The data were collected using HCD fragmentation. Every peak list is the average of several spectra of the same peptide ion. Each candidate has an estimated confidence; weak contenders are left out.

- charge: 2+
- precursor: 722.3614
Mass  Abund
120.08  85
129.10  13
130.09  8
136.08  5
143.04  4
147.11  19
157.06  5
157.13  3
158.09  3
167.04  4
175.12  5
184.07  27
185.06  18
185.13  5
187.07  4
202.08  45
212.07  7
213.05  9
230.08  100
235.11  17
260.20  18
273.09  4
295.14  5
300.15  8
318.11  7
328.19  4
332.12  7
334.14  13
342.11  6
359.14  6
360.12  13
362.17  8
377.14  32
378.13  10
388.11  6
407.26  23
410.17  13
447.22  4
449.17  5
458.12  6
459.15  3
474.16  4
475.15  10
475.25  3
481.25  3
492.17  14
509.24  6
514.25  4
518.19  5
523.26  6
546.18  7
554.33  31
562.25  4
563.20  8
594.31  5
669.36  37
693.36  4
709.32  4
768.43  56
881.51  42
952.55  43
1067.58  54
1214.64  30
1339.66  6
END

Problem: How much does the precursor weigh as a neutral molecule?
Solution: 1442.708 Da, from (m/z − 1.00728) × 2.

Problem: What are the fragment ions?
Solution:
147.11 y1 +K
260.20 y2 +L
407.26 y3 +F
554.33 y4 +F
669.36 y5 +D
768.43 y6 +V
881.51 y7 +L
952.55 y8 +A
1067.58 y9 +D
1214.64 y10 +F
230.08 b2 +ND
377.14 b3 +F
492.17 b4 +D
563.20 b5 +A
129.10 y1-H2O
130.09 y1-NH3
212.07 b2-H2O
213.05 b2-NH3
359.14 b3-H2O
360.12 b3-NH3
474.16 b4-H2O
475.15 b4-NH3
546.18 b5-NH3
202.08 a2
157.13 internal AL-CO
185.13 internal AL
187.07 internal DA
295.14 internal FF
300.15 internal DAL
328.19 internal LVD
334.14 internal FDA
362.17 internal VDF
378.13 internal DFD
410.17 internal DFF
447.22 internal FDAL
449.17 internal DFDA
475.25 internal LVDF
509.24 internal VDFF
523.26 internal DFFL
120.08 imm(F)

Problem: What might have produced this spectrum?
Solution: NDFDALVDFFLK (secure, 99%)

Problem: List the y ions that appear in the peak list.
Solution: y1, y2, y3, y4, y5, y6, y7, y8, y9 and y10.